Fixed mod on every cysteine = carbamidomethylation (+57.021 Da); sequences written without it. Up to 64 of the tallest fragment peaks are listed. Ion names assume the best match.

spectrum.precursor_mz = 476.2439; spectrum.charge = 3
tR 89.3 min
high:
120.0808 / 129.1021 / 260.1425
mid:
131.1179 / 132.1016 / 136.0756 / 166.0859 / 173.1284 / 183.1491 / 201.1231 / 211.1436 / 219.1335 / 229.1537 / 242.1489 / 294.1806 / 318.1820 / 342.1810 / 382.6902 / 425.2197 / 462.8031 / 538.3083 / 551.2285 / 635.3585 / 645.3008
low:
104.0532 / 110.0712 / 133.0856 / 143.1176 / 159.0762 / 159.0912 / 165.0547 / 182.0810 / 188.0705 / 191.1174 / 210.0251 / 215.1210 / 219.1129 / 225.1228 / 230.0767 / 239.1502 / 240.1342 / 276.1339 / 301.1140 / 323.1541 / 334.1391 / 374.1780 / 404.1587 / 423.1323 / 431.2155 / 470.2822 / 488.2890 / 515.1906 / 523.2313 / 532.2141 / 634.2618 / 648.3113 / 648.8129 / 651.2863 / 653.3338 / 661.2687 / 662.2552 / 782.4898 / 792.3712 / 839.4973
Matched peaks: 104.0532 is M immonium, 120.0808 is F immonium, 166.0859 is y1, 225.1228 is b2-NH3, 242.1489 is b2, 294.1806 is y2, 318.1820 is y5++, 323.1541 is b5++, 342.1810 is int. PIM, 404.1587 is int. KCD, 423.1323 is int. CDF, 425.2197 is y3, 470.2822 is int. PIMK, 532.2141 is int. QKCD, 538.3083 is y4, 551.2285 is int. KCDF, 635.3585 is y5, 645.3008 is b5, 648.3113 is y10-H2O++, 648.8129 is y10-NH3++, 792.3712 is b6
Suggested sequence: IQKCDFPIMKF
Probability correct: 0.99
PTMs: only the fixed ones | Chemical formula: C66H103N15O16S2 | Monoisotopic mass: 1425.7149 Da | Matched intensity: 43% | Bond coverage: 7 of 10 | Protein match: Lactoylglutathione lyase (GLO1, Q04760) | Species: Homo sapiens

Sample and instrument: This sample is of Homo sapiens origin. Sample details: material: prefrontal cortex, sarkosyl-insoluble filament extract; clinical group: FTLD-TDP type C; extract: sarkosyl-insoluble, chymotrypsin digest; fraction: 2. Enzyme: chymotrypsin. Tandem mass spectra were obtained on Q Exactive Plus by means of HCD fragmentation.